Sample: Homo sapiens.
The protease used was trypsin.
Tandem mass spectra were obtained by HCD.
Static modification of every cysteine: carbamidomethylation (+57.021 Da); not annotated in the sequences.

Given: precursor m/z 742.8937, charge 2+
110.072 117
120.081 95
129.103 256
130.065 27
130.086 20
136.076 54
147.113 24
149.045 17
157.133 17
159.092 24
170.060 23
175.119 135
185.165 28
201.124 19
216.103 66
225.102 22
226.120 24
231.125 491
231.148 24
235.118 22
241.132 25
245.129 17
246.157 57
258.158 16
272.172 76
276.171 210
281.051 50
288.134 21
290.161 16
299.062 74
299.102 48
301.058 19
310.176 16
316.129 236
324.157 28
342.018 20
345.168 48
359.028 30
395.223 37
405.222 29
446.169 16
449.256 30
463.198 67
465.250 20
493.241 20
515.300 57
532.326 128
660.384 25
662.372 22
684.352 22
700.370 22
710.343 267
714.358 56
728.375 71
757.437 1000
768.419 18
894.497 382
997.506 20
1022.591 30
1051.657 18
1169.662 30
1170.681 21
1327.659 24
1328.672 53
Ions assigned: Imm-H at 110.07, Imm-F at 120.08, Imm-W at 159.09, y1 at 175.12, int. PQ at 226.12, int. HP at 235.12, int. PF at 245.13, int. FK at 276.17, a2 at 288.13, b2 at 316.13, b3 at 463.20, y4-NH3 at 515.30, y4 at 532.33, y5 at 660.38, b5-H2O at 710.34, y6 at 757.44, y7 at 894.50, y8 at 1022.59, y9 at 1169.66
Ranked matches: {"WEFKHPQPFLR": "99%"}
Chemical formula: C73H101N19O15
Theoretical neutral mass: 1483.7725 Da
Protein: Bifunctional glutamate/proline--tRNA ligase (EPRS1, P07814)
Residues: 1153-1163
Measured neutral mass: 1483.773 Da